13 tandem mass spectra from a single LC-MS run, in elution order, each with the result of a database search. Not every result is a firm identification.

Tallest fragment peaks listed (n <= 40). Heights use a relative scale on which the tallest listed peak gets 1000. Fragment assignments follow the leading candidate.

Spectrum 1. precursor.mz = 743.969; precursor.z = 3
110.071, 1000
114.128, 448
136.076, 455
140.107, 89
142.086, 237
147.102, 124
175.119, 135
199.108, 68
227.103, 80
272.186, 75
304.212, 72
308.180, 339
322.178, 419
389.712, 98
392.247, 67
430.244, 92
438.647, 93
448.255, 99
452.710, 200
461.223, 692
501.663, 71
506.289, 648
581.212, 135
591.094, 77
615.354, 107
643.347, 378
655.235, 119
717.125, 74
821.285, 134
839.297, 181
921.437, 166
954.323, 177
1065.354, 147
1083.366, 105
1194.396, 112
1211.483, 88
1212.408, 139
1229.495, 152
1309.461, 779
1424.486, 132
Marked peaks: 175.12 y1+; 581.21 y3+; 839.30 y5+; 954.32 y6+; 1083.37 y7+; 1212.41 y8+; 1309.46 y9+; 655.24 y9++; 1424.49 y10+; 392.25 b1+; 506.29 b2+; 643.35 b3+; 322.18 b3++; 921.44 b5+; 461.22 b5++; 821.29 y5-H2O+; 1065.35 y7-H2O+; 1194.40 y8-H2O+; 452.71 b5-NH3++; 615.35 a3+; 199.11 internal PE-CO; 227.10 internal PE; 110.07 immonium H; 136.08 immonium Y
ID: [TMTpro]-SNHYDPEEDEEY[Phospho]YR 50%; [TMTpro]-SNHYDPEEDEEYY[Phospho]R 45%
Same sequence; the site is what is uncertain.

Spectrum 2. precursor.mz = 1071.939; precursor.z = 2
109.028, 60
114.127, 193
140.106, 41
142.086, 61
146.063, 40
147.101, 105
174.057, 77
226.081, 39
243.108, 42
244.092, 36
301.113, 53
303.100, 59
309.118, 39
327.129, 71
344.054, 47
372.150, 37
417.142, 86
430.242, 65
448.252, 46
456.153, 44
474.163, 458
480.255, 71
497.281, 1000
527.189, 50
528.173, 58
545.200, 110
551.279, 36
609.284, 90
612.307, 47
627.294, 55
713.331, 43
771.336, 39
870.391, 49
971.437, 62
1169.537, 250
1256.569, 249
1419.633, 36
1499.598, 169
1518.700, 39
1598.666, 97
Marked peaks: 497.28 y5+; 612.31 y6+; 870.39 y8+; 971.44 y9+; 1169.54 y11+; 1256.57 y12+; 1499.60 y13+; 1598.67 y14+; 174.06 b1+; 303.10 b2+; 417.14 b3+; 474.16 b4+; 545.20 b5+; 480.26 y5-NH3+; 456.15 b4-H2O+; 527.19 b5-H2O+; 528.17 b5-NH3+; 146.06 a1+; 226.08 internal EN-H2O; 243.11 internal NGA; 244.09 internal EN; 301.11 internal ENG; 372.15 internal ENGA
ID: [Acetyl]-MENGAVY[Phospho]SPTTEEDPGPAR 99%

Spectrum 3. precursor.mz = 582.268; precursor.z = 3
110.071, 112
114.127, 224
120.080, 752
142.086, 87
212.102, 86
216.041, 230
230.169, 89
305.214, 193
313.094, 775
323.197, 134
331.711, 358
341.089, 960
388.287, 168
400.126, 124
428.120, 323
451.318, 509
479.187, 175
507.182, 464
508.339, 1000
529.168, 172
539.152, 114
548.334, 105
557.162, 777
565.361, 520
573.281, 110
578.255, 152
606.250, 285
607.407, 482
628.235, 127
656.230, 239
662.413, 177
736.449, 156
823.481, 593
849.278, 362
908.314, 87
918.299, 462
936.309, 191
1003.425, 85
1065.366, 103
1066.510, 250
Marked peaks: 451.32 y1+; 565.36 y2+; 662.41 y3+; 331.71 y3++; 548.33 y2-NH3+; 323.20 y3-NH3++; 1065.37 b6-H2O+; 305.21 cleaved tag
ID: [TMTpro]-S[Phospho]EGT[Phospho]M[Oxidation]PPNK[TMTpro] 90%

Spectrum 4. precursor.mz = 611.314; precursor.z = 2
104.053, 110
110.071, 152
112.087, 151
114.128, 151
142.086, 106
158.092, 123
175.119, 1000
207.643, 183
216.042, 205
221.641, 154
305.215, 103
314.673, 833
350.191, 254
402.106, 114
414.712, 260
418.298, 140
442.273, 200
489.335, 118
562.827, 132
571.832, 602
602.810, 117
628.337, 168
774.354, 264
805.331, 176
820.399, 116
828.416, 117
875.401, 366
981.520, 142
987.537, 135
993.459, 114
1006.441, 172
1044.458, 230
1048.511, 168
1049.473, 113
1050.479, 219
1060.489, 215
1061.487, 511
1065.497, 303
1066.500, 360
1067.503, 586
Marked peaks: 175.12 y1+; 418.30 b1+; 489.34 b2+; 158.09 y1-NH3+; 602.81 precursor-NH3++; 112.09 immonium R-NH3; 216.04 immonium Y(ph); 305.22 cleaved tag
ID: [TMTpro]-LASY[Phospho]LDR 90%; [TMTpro]-LAS[Phospho]YLDR 5%
Same sequence; the site is what is uncertain.

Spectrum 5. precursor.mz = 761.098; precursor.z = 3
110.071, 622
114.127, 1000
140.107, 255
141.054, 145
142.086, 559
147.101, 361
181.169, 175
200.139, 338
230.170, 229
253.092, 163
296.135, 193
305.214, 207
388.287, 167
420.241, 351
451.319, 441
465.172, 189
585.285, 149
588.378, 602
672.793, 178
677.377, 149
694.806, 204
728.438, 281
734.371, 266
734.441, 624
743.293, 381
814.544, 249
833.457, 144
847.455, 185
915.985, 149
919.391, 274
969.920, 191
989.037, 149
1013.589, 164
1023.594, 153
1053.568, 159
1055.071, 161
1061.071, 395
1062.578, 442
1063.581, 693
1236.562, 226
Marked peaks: 451.32 y1+; 588.38 y2+; 814.54 y4+; 420.24 b1+; 677.38 b4+; 734.37 b7++; 847.46 b9++; 915.99 b10++; 728.44 precursor-H3PO4+++; 110.07 immonium H; 305.21 cleaved tag
ID: [TMTpro]-DSGLY[Phospho]K[TMTpro]DLLHK[TMTpro] 99%

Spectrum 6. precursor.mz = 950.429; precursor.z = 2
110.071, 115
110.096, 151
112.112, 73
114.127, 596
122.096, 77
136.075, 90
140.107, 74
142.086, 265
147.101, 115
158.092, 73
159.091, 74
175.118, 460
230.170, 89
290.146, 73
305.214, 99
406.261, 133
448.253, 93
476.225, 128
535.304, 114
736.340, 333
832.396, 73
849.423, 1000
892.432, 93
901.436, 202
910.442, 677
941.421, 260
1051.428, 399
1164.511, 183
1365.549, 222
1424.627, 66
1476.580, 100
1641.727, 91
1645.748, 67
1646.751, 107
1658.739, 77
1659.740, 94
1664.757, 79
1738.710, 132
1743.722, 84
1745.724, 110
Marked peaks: 175.12 y1+; 290.15 y2+; 476.23 y3+; 736.34 y5+; 849.42 y6+; 1365.55 y10+; 406.26 b1+; 535.30 b2+; 1051.43 b6+; 1164.51 b7+; 1424.63 b9+; 158.09 y1-NH3+; 832.40 y6-NH3+; 1476.58 y11-H2O+; 901.44 precursor-H3PO4++; 941.42 precursor-H2O++; 136.08 immonium Y; 159.09 immonium W; 305.21 cleaved tag
ID: [TMTpro]-TEGTY[Phospho]DLPYWDR 99%

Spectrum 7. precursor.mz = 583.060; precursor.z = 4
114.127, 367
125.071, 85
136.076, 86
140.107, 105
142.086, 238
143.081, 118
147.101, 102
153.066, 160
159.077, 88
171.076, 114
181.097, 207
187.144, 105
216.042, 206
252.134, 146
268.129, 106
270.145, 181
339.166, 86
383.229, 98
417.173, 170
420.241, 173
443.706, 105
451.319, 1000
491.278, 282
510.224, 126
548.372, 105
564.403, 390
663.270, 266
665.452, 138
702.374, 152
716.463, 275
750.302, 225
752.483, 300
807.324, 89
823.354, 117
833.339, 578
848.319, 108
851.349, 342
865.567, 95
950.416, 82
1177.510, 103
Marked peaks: 451.32 y1+; 564.40 y2+; 665.45 y3+; 752.48 y4+; 865.57 y5+; 420.24 b1+; 663.27 b2+; 750.30 b3+; 851.35 b4+; 950.42 b5+; 833.34 b4-H2O+; 1177.51 b8-H2O+; 823.35 a4+; 159.08 internal SA; 252.13 internal PTA-H2O; 270.15 internal PTA; 383.23 internal PTAL; 136.08 immonium Y; 216.04 immonium Y(ph)
ID: [TMTpro]-DY[Phospho]STVSASPTALSTLK[TMTpro] 99%

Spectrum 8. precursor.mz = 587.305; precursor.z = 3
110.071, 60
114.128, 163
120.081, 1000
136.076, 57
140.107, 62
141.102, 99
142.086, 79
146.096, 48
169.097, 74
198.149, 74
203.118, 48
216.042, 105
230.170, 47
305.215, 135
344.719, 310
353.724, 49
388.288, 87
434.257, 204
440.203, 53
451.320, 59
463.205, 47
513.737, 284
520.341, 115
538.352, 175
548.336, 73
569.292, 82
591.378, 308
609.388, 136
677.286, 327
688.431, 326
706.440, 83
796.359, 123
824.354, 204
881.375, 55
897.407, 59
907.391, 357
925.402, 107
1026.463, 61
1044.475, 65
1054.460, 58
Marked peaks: 451.32 y1+; 538.35 y2+; 688.43 b3+; 344.72 b3++; 520.34 y2-H2O+; 1054.46 y6-H2O+; 305.22 cleaved tag
ID: [TMTpro]-QVRS[Phospho]SVT[Phospho]SK[TMTpro] 35%; [TMTpro]-QVRSS[Phospho]VT[Phospho]SK[TMTpro] 35%; [TMTpro]-QVRS[Phospho]S[Phospho]VTSK[TMTpro] 15%
Same sequence; the site is what is uncertain.

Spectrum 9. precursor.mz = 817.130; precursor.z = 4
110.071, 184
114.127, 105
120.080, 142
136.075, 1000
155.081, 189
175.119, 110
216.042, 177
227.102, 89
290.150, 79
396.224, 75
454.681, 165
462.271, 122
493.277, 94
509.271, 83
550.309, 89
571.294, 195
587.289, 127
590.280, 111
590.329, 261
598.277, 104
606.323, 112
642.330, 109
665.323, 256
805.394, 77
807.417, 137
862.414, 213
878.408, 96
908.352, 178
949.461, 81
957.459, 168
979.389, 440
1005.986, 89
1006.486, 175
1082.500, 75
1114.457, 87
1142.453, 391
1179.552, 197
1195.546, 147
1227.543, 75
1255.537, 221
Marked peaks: 175.12 y1+; 571.29 y5+; 642.33 y6+; 805.39 y7+; 862.41 y8+; 1082.50 y10+; 1195.55 y11+; 598.28 y11++; 957.46 y18++; 1005.99 y19++; 665.32 b4+; 1142.45 b7+; 1255.54 b8+; 1114.46 a7+; 1227.54 a8+; 155.08 internal PG; 227.10 internal PE; 396.22 internal PGLQ; 462.27 internal PPPGL; 493.28 internal PPGLQ; 590.33 internal PPPGLQ; 136.08 immonium Y; 216.04 immonium Y(ph); 1006.49 y19++ isotope
ID: [TMTpro]-GGMDYAY[Phospho]IPPPGLQPEP[Oxidation]GYGYAPNQGR 40%; [TMTpro]-GGMDYAY[Phospho]IPPP[Oxidation]GLQPEPGYGYAPNQGR 40%
Same sequence; the site is what is uncertain.

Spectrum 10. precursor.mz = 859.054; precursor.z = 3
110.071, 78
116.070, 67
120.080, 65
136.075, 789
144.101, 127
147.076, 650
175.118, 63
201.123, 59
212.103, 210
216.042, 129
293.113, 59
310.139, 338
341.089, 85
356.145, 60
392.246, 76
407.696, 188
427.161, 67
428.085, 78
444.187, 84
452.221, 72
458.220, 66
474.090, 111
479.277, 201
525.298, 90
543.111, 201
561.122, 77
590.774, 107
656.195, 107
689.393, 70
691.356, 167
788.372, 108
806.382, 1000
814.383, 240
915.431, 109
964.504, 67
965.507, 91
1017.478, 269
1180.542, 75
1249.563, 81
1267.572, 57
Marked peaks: 147.08 y1+; 310.14 y2+; 392.25 b1+; 479.28 b2+; 691.36 b4+; 806.38 b5+; 1017.48 b7+; 1180.54 b8+; 1267.57 b9+; 293.11 y2-NH3+; 788.37 b5-H2O+; 1249.56 b9-H2O+; 201.12 internal SL; 212.10 internal PN; 474.09 internal DDY[Phospho]; 561.12 internal DDY[Phospho]S; 136.08 immonium Y; 216.04 immonium Y(ph)
ID: [TMTpro]-SSPDDPNYSLVDDY[Phospho]SLLYQ 80%; [TMTpro]-SSPDDPNYSLVDDYS[Phospho]LLYQ 15%
Same sequence; the site is what is uncertain.

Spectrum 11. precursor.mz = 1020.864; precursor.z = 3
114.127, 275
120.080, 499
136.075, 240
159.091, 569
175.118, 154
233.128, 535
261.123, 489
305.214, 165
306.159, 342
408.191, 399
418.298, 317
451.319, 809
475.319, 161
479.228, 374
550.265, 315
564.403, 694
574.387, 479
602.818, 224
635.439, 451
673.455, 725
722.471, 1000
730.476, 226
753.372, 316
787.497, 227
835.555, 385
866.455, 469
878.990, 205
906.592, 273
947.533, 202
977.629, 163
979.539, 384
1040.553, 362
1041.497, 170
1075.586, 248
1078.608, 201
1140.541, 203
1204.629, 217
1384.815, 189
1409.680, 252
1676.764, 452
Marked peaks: 451.32 y1+; 564.40 y2+; 635.44 y3+; 722.47 y4+; 835.56 y5+; 906.59 y6+; 977.63 y7+; 1384.82 y10+; 418.30 b1+; 475.32 b2+; 574.39 b3+; 673.46 b4+; 730.48 b5+; 787.50 b6+; 947.53 b7+; 1075.59 b8+; 1204.63 b9+; 1676.76 b13+; 233.13 internal PY-CO; 261.12 internal PY; 408.19 internal PYF; 479.23 internal APYF; 550.27 internal PYFAA; 120.08 immonium F; 136.08 immonium Y; 305.21 cleaved tag
ID: [TMTpro]-IGVVGGC[Carbamidomethyl]QEY[Phospho]TGAPYFAAISALK[TMTpro] 90%; [TMTpro]-IGVVGGC[Carbamidomethyl]QEYT[Phospho]GAPYFAAISALK[TMTpro] 5%
Same sequence; the site is what is uncertain.

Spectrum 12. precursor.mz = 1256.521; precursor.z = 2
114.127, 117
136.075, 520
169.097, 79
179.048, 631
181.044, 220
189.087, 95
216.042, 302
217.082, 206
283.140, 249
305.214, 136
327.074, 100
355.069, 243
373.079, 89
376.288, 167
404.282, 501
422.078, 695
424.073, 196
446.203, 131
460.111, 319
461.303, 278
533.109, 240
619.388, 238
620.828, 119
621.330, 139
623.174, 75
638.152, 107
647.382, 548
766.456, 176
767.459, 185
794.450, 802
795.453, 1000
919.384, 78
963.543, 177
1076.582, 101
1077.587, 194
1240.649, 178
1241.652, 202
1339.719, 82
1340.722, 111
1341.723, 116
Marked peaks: 179.05 y1+; 422.08 y2+; 638.15 y4+; 404.28 b1+; 461.30 b2+; 647.38 b3+; 794.45 b4+; 1076.58 b7+; 533.11 y3-H2O+; 376.29 a1+; 619.39 a3+; 766.46 a4+; 169.10 internal PA; 189.09 internal SE-CO; 217.08 internal SE; 283.14 internal PAN; 355.07 internal EY[Phospho]-H2O; 373.08 internal EY[Phospho]; 446.20 internal PANY; 460.11 internal SEY[Phospho]; 623.17 internal YSEY[Phospho]; 136.08 immonium Y; 216.04 immonium Y(ph); 305.21 cleaved tag
ID: [TMTpro]-VGWFPANYVEEDYSEY[Phospho]C[Carbamidomethyl] 99%

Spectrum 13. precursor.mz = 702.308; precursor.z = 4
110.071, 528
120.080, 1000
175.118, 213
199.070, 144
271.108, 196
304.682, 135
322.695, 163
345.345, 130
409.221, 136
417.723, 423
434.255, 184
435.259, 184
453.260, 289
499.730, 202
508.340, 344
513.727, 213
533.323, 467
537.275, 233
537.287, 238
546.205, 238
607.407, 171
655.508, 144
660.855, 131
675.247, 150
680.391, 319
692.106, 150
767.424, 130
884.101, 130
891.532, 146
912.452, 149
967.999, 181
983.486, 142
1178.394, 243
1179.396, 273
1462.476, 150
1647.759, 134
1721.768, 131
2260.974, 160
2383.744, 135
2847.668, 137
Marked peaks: 175.12 y1+; 546.21 y3+; 675.25 y4+; 1178.39 y9+; 434.26 b1+; 533.32 b2+; 680.39 b3+; 767.42 b4+; 120.08 immonium F; 1179.40 y9+ isotope
ID: [TMTpro]-EVFSSC[Carbamidomethyl]SSEVVLSGDDEEY[Phospho]QR 90%

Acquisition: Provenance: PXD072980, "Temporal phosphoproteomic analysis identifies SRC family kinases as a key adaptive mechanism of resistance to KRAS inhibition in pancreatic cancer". This sample is of Homo sapiens origin. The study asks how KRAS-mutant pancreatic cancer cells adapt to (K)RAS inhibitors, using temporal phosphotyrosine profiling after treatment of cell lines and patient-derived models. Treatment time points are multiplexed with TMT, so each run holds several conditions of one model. Experimental condition: strain: Panc 04.03; material: pancreatic cancer cells. The sample was digested using trypsin. MS instrument: Orbitrap Exploris 480 | fragmentation: HCD.